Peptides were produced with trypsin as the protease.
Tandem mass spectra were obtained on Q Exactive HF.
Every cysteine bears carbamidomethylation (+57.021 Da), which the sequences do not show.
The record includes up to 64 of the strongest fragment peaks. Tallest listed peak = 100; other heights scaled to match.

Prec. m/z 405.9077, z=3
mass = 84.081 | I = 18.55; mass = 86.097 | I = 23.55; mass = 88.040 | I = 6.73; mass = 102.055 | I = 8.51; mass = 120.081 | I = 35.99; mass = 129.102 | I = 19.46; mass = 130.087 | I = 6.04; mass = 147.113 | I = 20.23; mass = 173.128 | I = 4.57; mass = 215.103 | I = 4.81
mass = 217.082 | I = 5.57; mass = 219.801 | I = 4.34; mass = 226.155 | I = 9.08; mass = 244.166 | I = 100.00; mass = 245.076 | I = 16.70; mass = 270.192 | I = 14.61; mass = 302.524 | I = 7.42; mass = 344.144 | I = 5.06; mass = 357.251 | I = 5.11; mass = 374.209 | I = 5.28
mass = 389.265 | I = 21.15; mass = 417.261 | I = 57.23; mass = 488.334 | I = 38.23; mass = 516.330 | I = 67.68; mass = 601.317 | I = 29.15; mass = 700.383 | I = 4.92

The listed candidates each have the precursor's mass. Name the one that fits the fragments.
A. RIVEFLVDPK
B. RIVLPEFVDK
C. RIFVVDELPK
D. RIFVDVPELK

Choice C (RIFVVDELPK).

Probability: 0.99
Fragment annotation: 84.081 [imm. K-NH3], 86.097 [imm. L/I], 88.040 [imm. D], 102.055 [imm. E], 120.081 [imm. F], 129.102 [y1-H2O], 130.087 [y1-NH3], 147.113 [y1], 215.103 [internal VD], 217.082 [internal DE-CO], 226.155 [y2-H2O], 244.166 [y2], 245.076 [internal DE], 270.192 [b2], 344.144 [internal VDE], 357.251 [y3], 389.265 [a3], 417.261 [b3], 488.334 [a4], 516.330 [b4], 601.317 [y5], 700.383 [y6]